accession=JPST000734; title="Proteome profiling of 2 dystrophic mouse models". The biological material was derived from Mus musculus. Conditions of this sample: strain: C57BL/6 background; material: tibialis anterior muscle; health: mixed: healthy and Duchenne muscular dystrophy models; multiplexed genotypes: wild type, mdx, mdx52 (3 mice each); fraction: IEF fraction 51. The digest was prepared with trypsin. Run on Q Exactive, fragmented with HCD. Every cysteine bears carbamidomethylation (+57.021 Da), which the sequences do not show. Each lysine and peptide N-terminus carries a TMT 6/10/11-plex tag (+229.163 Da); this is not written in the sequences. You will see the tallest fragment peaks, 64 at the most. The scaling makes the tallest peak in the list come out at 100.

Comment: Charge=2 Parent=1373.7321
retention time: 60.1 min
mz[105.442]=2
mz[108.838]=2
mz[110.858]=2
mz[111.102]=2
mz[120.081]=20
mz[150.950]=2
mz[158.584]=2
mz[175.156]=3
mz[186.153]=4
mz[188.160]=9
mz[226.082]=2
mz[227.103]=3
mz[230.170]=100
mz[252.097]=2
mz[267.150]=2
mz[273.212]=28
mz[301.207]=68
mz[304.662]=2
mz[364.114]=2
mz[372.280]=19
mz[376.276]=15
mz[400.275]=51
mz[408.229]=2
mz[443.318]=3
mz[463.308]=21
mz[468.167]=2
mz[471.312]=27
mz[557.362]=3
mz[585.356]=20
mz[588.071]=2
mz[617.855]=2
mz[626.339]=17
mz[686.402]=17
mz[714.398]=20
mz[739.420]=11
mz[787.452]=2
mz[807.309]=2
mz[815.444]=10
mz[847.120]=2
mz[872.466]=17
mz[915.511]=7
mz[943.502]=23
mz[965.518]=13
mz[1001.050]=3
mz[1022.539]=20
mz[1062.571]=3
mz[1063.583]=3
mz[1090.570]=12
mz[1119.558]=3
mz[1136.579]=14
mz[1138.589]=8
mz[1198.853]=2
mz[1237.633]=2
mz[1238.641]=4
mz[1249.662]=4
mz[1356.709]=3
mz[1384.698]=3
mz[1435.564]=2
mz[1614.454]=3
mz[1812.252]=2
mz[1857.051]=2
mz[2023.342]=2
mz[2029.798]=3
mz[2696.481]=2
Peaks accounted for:
- imm F, 120.081
- internal-PE, 227.103
- whole tag, 230.170
- a(1), 273.212
- b(1), 301.207
- a(2), 372.280
- y(1), 376.276
- b(2), 400.275
- internal-FFL, 408.229
- a(3), 443.318
- y(2), 463.308
- b(3), 471.312
- a(4), 557.362
- b(4), 585.356
- y(3), 626.339
- a(5), 686.402
- b(5), 714.398
- y(4), 739.420
- a(6), 787.452
- b(6), 815.444
- b(7), 872.466
- a(8), 915.511
- b(8), 943.502
- y(6), 965.518
- y(7), 1022.539
- a(9), 1062.571
- a(9) 13C, 1063.583
- b(9), 1090.570
- y(8)-NH3, 1119.558
- y(8), 1136.579
- b(10), 1237.633
- y(9), 1249.662
- a(11), 1356.709
- b(11), 1384.698
Leading candidate: AVANETGAFFFLINGPEIM(diox)SK
Probability: 90%
Modified residues: dioxidation on M19 | Molecular formula: C120[13C]8H198N26[15N]2O36S | Bond coverage: 19 of 20 | From protein: Transitional endoplasmic reticulum ATPase (Vcp, Q01853) | Protein positions: 257-277 | Protein's organism: Mus musculus | Residues the ladder does not order: P16-E17